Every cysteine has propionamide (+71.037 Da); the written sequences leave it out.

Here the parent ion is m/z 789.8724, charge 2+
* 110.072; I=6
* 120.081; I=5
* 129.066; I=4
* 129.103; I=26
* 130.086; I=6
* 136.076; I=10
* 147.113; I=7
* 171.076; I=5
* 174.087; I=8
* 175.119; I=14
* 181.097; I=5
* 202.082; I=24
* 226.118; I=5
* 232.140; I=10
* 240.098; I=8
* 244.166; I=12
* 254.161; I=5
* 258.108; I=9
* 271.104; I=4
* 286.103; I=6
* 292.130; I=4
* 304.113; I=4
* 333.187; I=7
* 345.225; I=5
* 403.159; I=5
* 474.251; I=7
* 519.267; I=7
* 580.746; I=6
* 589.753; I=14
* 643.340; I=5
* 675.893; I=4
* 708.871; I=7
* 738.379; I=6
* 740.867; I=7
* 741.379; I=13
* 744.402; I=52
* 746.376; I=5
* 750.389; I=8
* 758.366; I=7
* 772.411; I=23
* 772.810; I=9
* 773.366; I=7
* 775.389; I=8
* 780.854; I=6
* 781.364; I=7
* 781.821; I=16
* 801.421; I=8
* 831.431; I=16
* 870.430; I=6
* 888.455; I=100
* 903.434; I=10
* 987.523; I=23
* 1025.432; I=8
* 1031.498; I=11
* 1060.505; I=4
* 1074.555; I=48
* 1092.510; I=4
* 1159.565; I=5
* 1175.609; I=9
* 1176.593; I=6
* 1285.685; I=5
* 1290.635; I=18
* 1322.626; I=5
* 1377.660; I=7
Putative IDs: {"NSSN[Deamidated]TSVGSPSNTIGR": "very likely, 85%", "other": "long shot, 15%"}
Modified residues: deamidation on N4
Elemental formula: C61H103N21O28
Theoretical neutral mass: 1577.7281 Da
Precursor error: +1.3 ppm
Matched intensity: 49%
Cleavages seen: 11 of 15
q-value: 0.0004
Species: Homo sapiens
Stretches of unproven order: N1-S2, P10-T13
Assignments:
174.09: a2
175.12: y1
202.08: b2
232.14: y2
271.10: b3-H2O
286.10: int(SN[Deamidated]T-H2O)
304.11: int(SN[Deamidated]T)
345.23: y3
744.40: y7
781.36: parent-NH3++
831.43: y8
888.46: y9
987.52: y10
1074.56: y11
1175.61: y12
1290.64: y13
1377.66: y14

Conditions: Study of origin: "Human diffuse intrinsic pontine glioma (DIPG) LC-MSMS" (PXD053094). Sample: Homo sapiens. Proteolytic enzyme: trypsin. Acquisition: HCD on Q Exactive HF.